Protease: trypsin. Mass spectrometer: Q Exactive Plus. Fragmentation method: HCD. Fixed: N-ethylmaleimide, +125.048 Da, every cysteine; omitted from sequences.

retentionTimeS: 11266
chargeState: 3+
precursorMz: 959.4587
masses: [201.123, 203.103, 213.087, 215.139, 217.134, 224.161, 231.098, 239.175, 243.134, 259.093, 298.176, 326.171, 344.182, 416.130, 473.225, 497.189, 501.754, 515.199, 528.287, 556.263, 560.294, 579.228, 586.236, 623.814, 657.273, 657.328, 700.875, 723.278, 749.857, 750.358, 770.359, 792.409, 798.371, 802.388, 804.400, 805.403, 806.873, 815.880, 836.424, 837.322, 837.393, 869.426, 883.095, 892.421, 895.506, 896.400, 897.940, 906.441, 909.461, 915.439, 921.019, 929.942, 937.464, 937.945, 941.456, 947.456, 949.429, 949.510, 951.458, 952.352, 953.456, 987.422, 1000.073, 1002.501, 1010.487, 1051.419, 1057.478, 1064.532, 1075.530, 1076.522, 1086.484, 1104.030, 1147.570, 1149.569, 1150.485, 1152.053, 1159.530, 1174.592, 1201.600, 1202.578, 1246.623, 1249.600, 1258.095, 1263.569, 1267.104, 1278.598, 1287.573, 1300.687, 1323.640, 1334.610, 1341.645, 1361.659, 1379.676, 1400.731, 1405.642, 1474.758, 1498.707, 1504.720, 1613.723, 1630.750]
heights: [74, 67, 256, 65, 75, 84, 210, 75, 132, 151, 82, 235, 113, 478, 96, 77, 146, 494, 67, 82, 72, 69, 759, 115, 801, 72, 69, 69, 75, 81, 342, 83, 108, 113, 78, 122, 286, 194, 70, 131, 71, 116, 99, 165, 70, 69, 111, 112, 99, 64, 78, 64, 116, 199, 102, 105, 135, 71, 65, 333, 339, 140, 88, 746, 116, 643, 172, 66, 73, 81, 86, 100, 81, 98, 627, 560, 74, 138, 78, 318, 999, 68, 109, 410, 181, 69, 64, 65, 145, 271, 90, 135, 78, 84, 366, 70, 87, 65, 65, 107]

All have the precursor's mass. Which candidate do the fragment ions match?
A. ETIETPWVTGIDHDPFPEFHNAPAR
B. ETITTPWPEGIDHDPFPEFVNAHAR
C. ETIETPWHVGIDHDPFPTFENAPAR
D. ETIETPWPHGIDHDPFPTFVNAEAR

C, that is, ETIETPWHVGIDHDPFPTFENAPAR.

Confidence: 99%
Matched peaks: a2 = 203.103, b2-H2O = 213.087, b2 = 231.098, b3-H2O = 326.171, b3 = 344.182, b4 = 473.225, y9^2+ = 501.754, y5 = 528.287, b5-H2O = 556.263, y11^2+ = 623.814, y6 = 657.328, y13^2+ = 749.857, y13^2+ isotope = 750.358, y14-H2O^2+ = 798.371, y7 = 804.400, b14-H2O^2+ = 806.873, b14^2+ = 815.880, y16^2+ = 892.421, b16^2+ = 937.945, prec-H2O^3+ = 953.456, y9 = 1002.501, y18^2+ = 1010.487, b9-H2O = 1075.530, y10 = 1149.569, y20^2+ = 1152.053, y21^2+ = 1202.578, y11 = 1246.623, y22-H2O^2+ = 1258.095, y22^2+ = 1267.104, y23^2+ = 1323.640, y12 = 1361.659, y13 = 1498.707, y14 = 1613.723, b14 = 1630.750